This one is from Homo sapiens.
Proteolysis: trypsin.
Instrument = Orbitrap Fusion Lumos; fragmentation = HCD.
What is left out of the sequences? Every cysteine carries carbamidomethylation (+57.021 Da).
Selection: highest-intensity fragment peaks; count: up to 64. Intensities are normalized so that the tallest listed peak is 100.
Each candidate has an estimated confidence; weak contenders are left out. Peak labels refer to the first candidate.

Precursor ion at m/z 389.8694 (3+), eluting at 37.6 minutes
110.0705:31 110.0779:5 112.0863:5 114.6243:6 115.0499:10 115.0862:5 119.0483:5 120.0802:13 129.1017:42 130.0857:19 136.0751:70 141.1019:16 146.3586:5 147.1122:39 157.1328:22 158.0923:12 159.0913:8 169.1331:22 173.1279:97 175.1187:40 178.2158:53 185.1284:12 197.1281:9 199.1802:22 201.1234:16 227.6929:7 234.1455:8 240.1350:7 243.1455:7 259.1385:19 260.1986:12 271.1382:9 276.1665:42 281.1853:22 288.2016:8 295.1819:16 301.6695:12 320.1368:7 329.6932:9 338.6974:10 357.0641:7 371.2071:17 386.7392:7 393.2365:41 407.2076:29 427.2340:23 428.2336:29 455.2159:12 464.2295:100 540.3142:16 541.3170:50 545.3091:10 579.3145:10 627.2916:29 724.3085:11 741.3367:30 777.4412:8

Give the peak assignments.
mz,ion
175.1187,y1 +R
276.1665,y2 +T
407.2076,y3 +M
464.2295,y4 +G
627.2916,y5 +Y
741.3367,y6 +N
185.1284,b2 +LA
158.0923,y1-NH3
259.1385,y2-NH3
724.3085,y6-NH3
157.1328,a2
112.0863,immonium R-NH3
136.0751,immonium Y

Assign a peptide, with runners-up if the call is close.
{"LAK(+114.04)NYGMTR": "99%"}

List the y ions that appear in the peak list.
y1, y2, y3, y4, y5 and y6.

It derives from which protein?
Toll-interacting protein (TOLLIP, Q9H0E2), residues 64 to 72.

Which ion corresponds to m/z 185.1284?
m/z 185.1284 corresponds to b2, i.e. the first 2 residues (LA), charge 1+.

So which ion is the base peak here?
m/z 464.2295 is labelled y4, which refers to the last 4 residues (GMTR), charge 1+.